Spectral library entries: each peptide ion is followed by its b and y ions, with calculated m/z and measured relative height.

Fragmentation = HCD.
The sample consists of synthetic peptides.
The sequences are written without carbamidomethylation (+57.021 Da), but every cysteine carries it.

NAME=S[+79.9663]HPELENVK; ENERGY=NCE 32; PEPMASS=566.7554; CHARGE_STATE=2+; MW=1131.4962
        mz  Abundance annotation
--------------------------------
   147.113       23.0         y1
   246.181        7.0         y2
   305.065       36.0         b2
   360.224        9.0         y3
   414.727        8.0       y7++
   483.256        3.0       y8++
   489.267        5.0         y4
   531.160        1.0         b4
   602.351        8.0         y5
   644.244        3.0         b5
   731.393        7.0         y6
   773.287        4.0         b6
   828.446      100.0         y7
   887.329        6.0         b7
   986.398        2.0         b8

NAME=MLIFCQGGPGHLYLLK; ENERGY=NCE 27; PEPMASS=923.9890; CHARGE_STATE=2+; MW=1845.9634
        mz  Abundance annotation
--------------------------------
   147.113       30.0         y1
   245.132      100.0         b2
   260.197       30.0         y2
   358.216       55.0         b3
   373.281       20.0         y3
   505.284       10.0         b4
   536.344       25.0         y4
   649.428       20.0         y5
   665.315       10.0         b5
   671.850       20.0      y12++
   737.852       10.0      b13++
   745.385       65.0      y13++
   786.487        5.0         y6
   794.394       15.0      b14++
   801.927       45.0      y14++
   940.561       30.0         y8
   997.583       20.0         y9
  1054.604       65.0        y10
  1182.663       20.0        y11
  1198.550       10.0        b11
  1311.634       10.0        b12
  1342.694       45.0        y12
  1474.697       10.0        b13
  1489.762       35.0        y13
  1587.781       10.0        b14
  1602.846       10.0        y14
  1700.865        5.0        b15

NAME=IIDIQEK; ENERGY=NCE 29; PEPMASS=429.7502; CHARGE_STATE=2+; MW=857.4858
        mz  Abundance annotation
--------------------------------
   147.113        3.0         y1
   227.175       11.0         b2
   276.155       13.0         y2
   342.202        5.0         b3
   373.208        1.0       y6++
   404.214       11.0         y3
   517.298       20.0         y4
   632.325      100.0         y5
   745.409       44.0         y6

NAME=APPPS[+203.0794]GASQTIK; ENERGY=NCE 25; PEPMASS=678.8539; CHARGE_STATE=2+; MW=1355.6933
        mz  Abundance annotation
--------------------------------
   147.113        2.0         y1
   169.097       45.0         b2
   266.150        8.0         b3
   594.809      100.0      y10++
   643.335       31.0      y11++
  1091.558       11.0         y9
  1188.611       64.0        y10

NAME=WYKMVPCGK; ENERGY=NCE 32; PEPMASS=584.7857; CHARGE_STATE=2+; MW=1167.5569
        mz  Abundance annotation
--------------------------------
   147.113        3.0         y1
   204.134        8.0         y2
   350.150        7.0         b2
   364.165        7.0         y3
   410.214       14.0       y7++
   461.218      100.0         y4
   478.245        2.0         b3
   491.746        8.0       y8++
   560.286       20.0         y5
   609.285        7.0         b4
   691.327       37.0         y6
   708.354        7.0         b5
   819.422       41.0         y7
   982.485       12.0         y8

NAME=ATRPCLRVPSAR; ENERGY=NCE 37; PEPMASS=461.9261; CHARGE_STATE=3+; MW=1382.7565
        mz  Abundance annotation
--------------------------------
   173.092       25.0         b2
   175.119       43.0         y1
   215.624       12.0       y4++
   246.156        4.0         y2
   293.642        3.0       b5++
   329.193       15.0         b3
   333.188       11.0         y3
   343.209        2.0       y6++
   399.751        5.0       y7++
   426.246        1.0         b4
   428.235       27.0       b7++
   430.241       69.0         y4
   477.769        7.0       b8++
   479.766        8.0       y8++
   526.295        2.0       b9++
   528.293      100.0       y9++
   529.309       28.0         y5
   569.811       14.0      b10++
   586.277       12.0         b5
   605.330        7.0      b11++
   699.361        7.0         b6

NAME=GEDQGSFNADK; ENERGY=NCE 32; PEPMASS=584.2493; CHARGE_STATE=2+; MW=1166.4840
        mz  Abundance annotation
--------------------------------
   147.113       12.0         y1
   187.071       55.0         b2
   262.140       19.0         y2
   302.098       19.0         b3
   333.177       17.0         y3
   430.157        2.0         b4
   433.704        2.0       y8++
   447.220       20.0         y4
   487.178        2.0         b5
   491.217        3.0       y9++
   574.210        2.0         b6
   594.288       23.0         y5
   681.320       22.0         y6
   738.342      100.0         y7
   866.400       13.0         y8
   981.427       33.0         y9

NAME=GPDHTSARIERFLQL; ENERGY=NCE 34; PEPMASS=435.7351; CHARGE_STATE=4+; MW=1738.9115
        mz  Abundance annotation
--------------------------------
   132.102       81.0         y1
   155.081       29.0         b2
   204.087        5.0       b4++
   260.160        3.0         y2
   270.108       16.0         b3
   407.167       12.0         b4
   407.543      100.0     b11+++
   411.696        4.0       b8++
   456.565       56.0     b12+++
   490.944       25.0     y12+++
   494.260       66.0     b13+++
   529.286       18.0     y13+++
   536.946       34.0     b14+++
   561.637        8.0     y14+++
   573.343       14.0       y9++
   616.859       55.0      y10++
   667.383       85.0      y11++
   735.912       22.0      y12++
   740.886        6.0      b13++
   793.426       17.0      y13++
   918.541        5.0         y7

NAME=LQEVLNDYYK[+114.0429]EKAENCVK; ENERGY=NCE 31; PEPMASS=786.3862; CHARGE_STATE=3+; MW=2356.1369
        mz  Abundance annotation
--------------------------------
   136.075        9.0 immonium Y
   147.113       11.0         y1
   242.150       95.0         b2
   246.181        6.0         y2
   371.193       55.0         b3
   406.212       12.0         y3
   470.261       13.0         b4
   520.255       15.0         y4
   583.345        3.0         b5
   610.309        9.0       y9++
   649.297       14.0         y5
   691.840       17.0      y10++
   720.334       28.0         y6
   773.372       40.0      y11++
   830.885       33.0      y12++
   848.429       21.0         y7
   887.907       86.0      y13++
   944.449      100.0      y14++
   977.472       31.0         y8
   993.983       60.0      y15++
  1058.504       97.0      y16++
  1122.534        4.0      y17++
  1219.610       16.0         y9
  1382.673       12.0        y10
  1545.737        3.0        y11
  1660.764        3.0        y12

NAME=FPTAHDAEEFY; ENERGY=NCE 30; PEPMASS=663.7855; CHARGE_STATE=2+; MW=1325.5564
        mz  Abundance annotation
--------------------------------
   182.081       62.0         y1
   245.128        6.0         b2
   329.150       48.0         y2
   370.672        3.0       b7++
   435.193       12.0       b8++
   499.714       36.0       b9++
   554.272        6.0         b5
   573.249        4.0      b10++
   669.299        8.0         b6
   740.336        8.0         b7
   869.379       27.0         b8
   910.358        2.0         y7
   981.395        4.0         y8
   998.421      100.0         b9
  1082.443        4.0         y9
  1145.490       24.0        b10

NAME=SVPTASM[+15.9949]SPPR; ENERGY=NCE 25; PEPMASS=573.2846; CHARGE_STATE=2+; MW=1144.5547
        mz  Abundance annotation
--------------------------------
   187.108        3.0         b2
   480.234      100.0       y9++
   690.313        2.0         b7
   761.361        3.0         y7
   862.409        2.0         y8
   959.461        8.0         y9

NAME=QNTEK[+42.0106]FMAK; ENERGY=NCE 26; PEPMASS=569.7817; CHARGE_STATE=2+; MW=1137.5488
        mz  Abundance annotation
--------------------------------
   147.113       40.0         y1
   218.150       56.0         y2
   243.109       20.0         b2
   333.686        1.0       y5++
   344.156        6.0         b3
   349.190       49.0         y3
   398.207        4.0       y6++
   448.731       40.0       y7++
   473.199       11.0         b4
   496.259       89.0         y4
   505.752        2.0       y8++
   643.305        1.0         b5
   666.364      100.0         y5
   790.373        2.0         b6
   795.407       54.0         y6
   896.455      100.0         y7
  1010.498       24.0         y8

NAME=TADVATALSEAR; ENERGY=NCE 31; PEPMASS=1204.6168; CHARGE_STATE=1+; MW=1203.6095
        mz  Abundance annotation
--------------------------------
   173.092        3.0         b2
   175.119       26.0         y1
   246.156       36.0         y2
   288.119       10.0         b3
   387.187        5.0         b4
   458.225        6.0         b5
   462.231        5.0         y4
   559.272        5.0         b6
   630.309        8.0         b7
   747.400        4.0         y7
   818.437        5.0         y8
   917.505      100.0         y9
  1032.532        5.0        y10

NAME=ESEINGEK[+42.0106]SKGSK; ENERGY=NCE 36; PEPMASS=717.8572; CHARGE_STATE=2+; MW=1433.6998
        mz  Abundance annotation
--------------------------------
   217.082       27.0         b2
   234.145        8.0         y2
   291.166       32.0         y3
   346.124       42.0         b3
   419.261        9.0         y4
   506.293       30.0         y5
   676.399       16.0         y6
   862.463       50.0         y8
   976.506      100.0         y9
  1089.590       15.0        y10